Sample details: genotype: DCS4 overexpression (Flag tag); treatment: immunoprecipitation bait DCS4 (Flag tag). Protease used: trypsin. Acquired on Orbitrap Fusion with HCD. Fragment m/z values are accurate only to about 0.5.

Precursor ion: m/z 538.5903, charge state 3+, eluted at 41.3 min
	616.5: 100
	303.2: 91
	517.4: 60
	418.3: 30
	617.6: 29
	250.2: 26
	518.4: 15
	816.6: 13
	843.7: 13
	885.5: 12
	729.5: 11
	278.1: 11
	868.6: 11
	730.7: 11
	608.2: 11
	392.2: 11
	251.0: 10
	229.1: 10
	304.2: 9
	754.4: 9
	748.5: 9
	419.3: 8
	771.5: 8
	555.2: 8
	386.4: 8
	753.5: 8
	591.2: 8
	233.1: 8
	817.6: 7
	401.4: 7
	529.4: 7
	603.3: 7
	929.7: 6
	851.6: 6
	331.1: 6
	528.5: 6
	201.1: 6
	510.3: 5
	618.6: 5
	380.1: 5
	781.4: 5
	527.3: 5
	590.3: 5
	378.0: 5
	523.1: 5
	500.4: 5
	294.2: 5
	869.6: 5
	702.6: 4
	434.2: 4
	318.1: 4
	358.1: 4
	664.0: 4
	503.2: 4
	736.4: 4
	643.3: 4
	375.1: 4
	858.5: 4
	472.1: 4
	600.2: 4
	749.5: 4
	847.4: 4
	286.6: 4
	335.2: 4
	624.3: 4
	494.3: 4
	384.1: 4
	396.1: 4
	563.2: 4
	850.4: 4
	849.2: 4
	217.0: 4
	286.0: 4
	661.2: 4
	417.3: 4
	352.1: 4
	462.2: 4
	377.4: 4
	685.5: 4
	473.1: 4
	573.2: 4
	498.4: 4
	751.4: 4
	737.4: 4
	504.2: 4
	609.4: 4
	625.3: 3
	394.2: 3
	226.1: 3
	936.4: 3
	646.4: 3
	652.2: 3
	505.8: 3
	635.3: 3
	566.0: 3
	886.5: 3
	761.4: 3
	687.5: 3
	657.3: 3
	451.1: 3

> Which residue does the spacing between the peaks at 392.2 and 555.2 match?
That is a gap of 163.0, so it matches tyrosine (Y) (residue mass 163.1).

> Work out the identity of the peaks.
m/z 303.2: y2+ +QR
m/z 418.3: y3+ +D
m/z 517.4: y4+ +V
m/z 616.5: y5+ +V
m/z 729.5: y6+ +I
m/z 843.7: y7+ +N
m/z 278.1: b2+ +NY
m/z 335.2: b3+ +G
m/z 392.2: b4+ +G
m/z 555.2: b5+ +Y
m/z 771.5: b7+ +SE
m/z 386.4: b7++
m/z 885.5: b8+ +N
m/z 250.2: a2+
m/z 419.3: y3+ iso1
m/z 518.4: y4+ iso1
m/z 617.6: y5+ iso1
m/z 886.5: b8+ iso1

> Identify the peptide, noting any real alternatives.
* NYGGYSENIVVDQR | 0.99